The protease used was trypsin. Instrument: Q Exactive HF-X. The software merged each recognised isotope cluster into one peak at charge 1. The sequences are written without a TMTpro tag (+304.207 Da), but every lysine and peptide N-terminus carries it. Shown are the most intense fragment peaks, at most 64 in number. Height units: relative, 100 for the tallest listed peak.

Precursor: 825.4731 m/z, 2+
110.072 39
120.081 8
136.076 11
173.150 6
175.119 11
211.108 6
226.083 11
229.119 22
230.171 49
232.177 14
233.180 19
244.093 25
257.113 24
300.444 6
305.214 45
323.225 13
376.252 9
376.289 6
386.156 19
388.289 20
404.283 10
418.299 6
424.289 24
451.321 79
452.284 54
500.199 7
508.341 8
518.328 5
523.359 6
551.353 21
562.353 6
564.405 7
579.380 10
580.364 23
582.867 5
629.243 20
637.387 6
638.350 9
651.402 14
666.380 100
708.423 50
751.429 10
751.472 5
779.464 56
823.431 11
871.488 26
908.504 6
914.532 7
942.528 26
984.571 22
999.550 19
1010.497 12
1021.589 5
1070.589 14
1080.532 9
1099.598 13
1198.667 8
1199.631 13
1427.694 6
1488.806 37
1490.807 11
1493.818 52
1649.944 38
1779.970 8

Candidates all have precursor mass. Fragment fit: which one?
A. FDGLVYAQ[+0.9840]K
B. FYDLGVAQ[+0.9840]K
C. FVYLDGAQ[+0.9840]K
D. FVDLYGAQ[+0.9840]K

Pick D, FVDLYGAQ[+0.9840]K.

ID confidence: 99%
Matched peaks: 120.081 Imm-F; 136.076 Imm-Y; 229.119 internal DL; 305.214 tag ion; 424.289 a1; 451.321 y1; 452.284 b1; 523.359 a2; 551.353 b2; 562.353 y2-H2O; 580.364 y2; 651.402 y3; 666.380 b3; 708.423 y4; 751.472 a4; 779.464 b4; 871.488 y5; 914.532 a5; 942.528 b5; 984.571 y6; 999.550 b6; 1070.589 b7; 1099.598 y7; 1198.667 y8; 1199.631 b8; 1649.944 precursor